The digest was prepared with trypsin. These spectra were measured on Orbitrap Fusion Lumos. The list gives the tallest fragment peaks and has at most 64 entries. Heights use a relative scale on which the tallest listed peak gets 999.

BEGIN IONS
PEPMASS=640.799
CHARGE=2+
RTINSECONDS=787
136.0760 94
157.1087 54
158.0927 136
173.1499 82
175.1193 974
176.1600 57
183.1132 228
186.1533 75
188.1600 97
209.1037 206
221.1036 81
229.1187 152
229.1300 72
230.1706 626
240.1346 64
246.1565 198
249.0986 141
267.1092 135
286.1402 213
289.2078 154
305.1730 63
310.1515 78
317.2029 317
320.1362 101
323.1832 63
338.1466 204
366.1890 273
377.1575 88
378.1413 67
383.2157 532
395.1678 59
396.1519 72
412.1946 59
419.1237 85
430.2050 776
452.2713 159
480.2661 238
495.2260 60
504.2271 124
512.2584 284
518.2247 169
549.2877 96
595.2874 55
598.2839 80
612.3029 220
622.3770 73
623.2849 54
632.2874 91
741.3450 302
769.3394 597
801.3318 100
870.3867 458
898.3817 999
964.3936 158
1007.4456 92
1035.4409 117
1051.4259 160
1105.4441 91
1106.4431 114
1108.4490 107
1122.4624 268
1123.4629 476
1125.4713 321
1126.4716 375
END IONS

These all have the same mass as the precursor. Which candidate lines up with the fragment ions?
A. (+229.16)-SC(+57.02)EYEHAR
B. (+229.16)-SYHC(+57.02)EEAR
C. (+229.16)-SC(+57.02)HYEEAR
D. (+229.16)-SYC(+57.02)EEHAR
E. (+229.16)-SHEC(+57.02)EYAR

D, sequence (+229.16)-SYC(+57.02)EEHAR.

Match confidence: 0.99
Assignments: {"175.1193": "y1", "246.1565": "y2", "383.2157": "y3", "512.2584": "y4", "801.3318": "y6", "964.3936": "y7", "317.2029": "b1", "480.2661": "b2", "769.3394": "b4", "898.3817": "b5", "1035.4409": "b6", "518.2247": "b6^2", "157.1087": "y1-18", "158.0927": "y1-17", "229.1300": "y2-17", "366.1890": "y3-17", "623.2849": "y5-18", "289.2078": "a1", "452.2713": "a2", "612.3029": "a3", "741.3450": "a4", "870.3867": "a5", "1007.4456": "a6", "632.2874": "p-17^2", "209.1037": "internal-HA", "249.0986": "internal-EH-18", "267.1092": "internal-EH", "320.1362": "internal-EHA-18", "338.1466": "internal-EHA", "378.1413": "internal-EEH-18", "396.1519": "internal-EEH", "419.1237": "internal-C(+57.02)EE", "136.0760": "imm. Y", "230.1706": "cleaved tag"}